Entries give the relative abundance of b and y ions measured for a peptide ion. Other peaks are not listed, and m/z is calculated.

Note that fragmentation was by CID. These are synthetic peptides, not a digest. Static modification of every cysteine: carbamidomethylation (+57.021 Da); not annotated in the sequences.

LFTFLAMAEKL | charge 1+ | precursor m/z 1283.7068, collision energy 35
362.207 31 b3
460.277 52 y4
509.276 156 b4
591.317 166 y5
622.360 114 b5
662.354 458 y6
693.397 999 b6
775.438 83 y7
824.438 270 b7
895.475 395 b8
922.507 135 y8
1023.554 177 y9
1024.517 749 b9
1152.612 479 b10
1170.623 916 y10

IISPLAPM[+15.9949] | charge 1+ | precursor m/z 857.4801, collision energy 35
263.106 160 y2
334.143 60 y3
447.227 40 y4
544.280 519 y5
595.381 999 b6
631.312 220 y6
692.434 40 b7

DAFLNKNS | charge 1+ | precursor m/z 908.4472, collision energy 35
334.140 240 b3
348.188 140 y3
447.224 160 b4
462.231 240 y4
561.267 230 b5
575.315 160 y5
689.362 110 b6
722.383 260 y6
793.420 470 y7
803.405 999 b7

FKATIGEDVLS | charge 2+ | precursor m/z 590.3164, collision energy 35
219.134 200 y2
276.171 186 b2
318.202 13 y3
347.208 27 b3
431.719 40 b8++
433.229 80 y4
448.255 120 b4
481.253 120 b9++
516.782 27 y10++
537.795 733 b10++
561.340 480 b5
562.272 266 y5
618.361 53 b6
619.293 200 y6
732.377 173 y7
747.404 413 b7
833.425 80 y8
862.430 146 b8
904.462 200 y9
961.499 999 b9
1074.583 213 b10

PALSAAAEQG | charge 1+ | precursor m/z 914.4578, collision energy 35
282.181 30 b3
369.213 60 b4
440.250 70 b5
475.215 30 y5
511.287 180 b6
546.252 40 y6
582.325 200 b7
633.284 50 y7
711.367 629 b8
746.368 40 y8
839.426 999 b9

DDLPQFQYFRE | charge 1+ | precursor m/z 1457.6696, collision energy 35
889.420 10 y6
1017.479 10 y7
1114.532 80 y8
1227.616 999 y9
1310.616 40 b10
1342.643 400 y10

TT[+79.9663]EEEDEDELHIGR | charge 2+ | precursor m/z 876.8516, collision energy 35
345.224 350 y3
412.112 80 b3
482.283 999 y4
541.154 120 b4
542.257 80 y9++
595.367 450 y5
670.197 300 b5
671.299 160 y11++
704.743 10 b11++
724.410 759 y6
735.821 819 y12++
761.285 90 b12++
785.224 250 b6
826.328 20 y13++
839.437 490 y7
914.266 80 b7
968.480 589 y8
1029.293 220 b8
1083.506 430 y9
1212.549 340 y10
1271.420 40 b10
1341.592 110 y11
1408.479 180 b11
1470.634 30 y12
1521.563 240 b12

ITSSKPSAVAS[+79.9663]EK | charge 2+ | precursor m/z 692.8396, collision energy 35
215.139 20 b2
276.155 30 y2
302.171 10 b3
389.203 60 b4
443.154 30 y3
471.766 50 b10++
498.742 40 y9++
514.191 50 y4
517.298 240 b5
542.258 50 y10++
555.266 20 b11++
585.774 230 y11++
613.259 80 y5
614.351 70 b6
619.787 100 b12++
636.298 210 y12++
684.296 999 y6
701.383 20 b7
771.328 170 y7
772.420 40 b8
868.381 420 y8
871.488 160 b9
942.525 90 b10
996.476 50 y9
1083.508 30 y10
1109.524 20 b11
1170.540 50 y11
1238.566 40 b12

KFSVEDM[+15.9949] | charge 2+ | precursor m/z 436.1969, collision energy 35
166.053 230 y1
231.639 40 b4++
276.171 340 b2
281.080 899 y2
353.674 40 b6++
363.203 230 b3
410.123 480 y3
462.271 779 b4
509.191 190 y4
591.314 999 b5
596.223 280 y5
706.341 509 b6
743.292 30 y6

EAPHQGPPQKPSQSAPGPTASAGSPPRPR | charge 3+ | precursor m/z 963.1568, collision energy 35
435.199 20 b4
462.754 10 y9++
563.257 30 b5
597.323 10 y12++
620.279 20 b6
622.378 30 y5
625.834 20 y13++
674.360 230 y14++
691.844 20 b13++
709.410 10 y6
709.879 30 y15++
753.395 20 y16++
770.879 20 b15++
814.384 10 b8
817.424 70 y17++
819.405 20 b16++
837.469 20 y8
860.940 30 y18++
896.442 999 b18++
909.466 240 y19++
924.501 50 y9
942.443 30 b9
946.966 50 b19++
973.514 40 y20++
1026.001 10 b21++
1037.543 20 y21++
1070.538 30 b10
1086.069 40 y22++
1133.546 10 b24++
1134.596 420 y23++
1163.107 859 y24++
1227.136 160 y25++
1254.623 30 b12
1295.665 60 y26++
1347.713 20 y14
1540.750 30 b15

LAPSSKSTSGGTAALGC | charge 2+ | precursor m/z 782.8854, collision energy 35
236.070 111 y2
282.181 111 b3
349.154 389 y3
369.213 55 b4
420.191 222 y4
456.245 55 b5
458.740 111 b10++
491.228 166 y5
537.775 55 b12++
573.293 222 b13++
584.340 333 b6
592.276 111 y6
598.782 111 y13++
608.812 444 b14++
642.298 166 y14++
649.297 166 y7
665.354 666 b15++
671.372 555 b7
690.825 111 y15++
693.865 999 b16++
706.319 500 y8
726.343 222 y16++
772.420 222 b8
793.351 111 y9
859.452 500 b9
894.399 111 y10
916.473 111 b10
973.495 166 b11
981.431 166 y11
1074.543 389 b12
1109.526 111 y12
1145.580 500 b13
1196.558 166 y13
1216.617 999 b14
1283.590 389 y14
1329.701 666 b15
1386.722 333 b16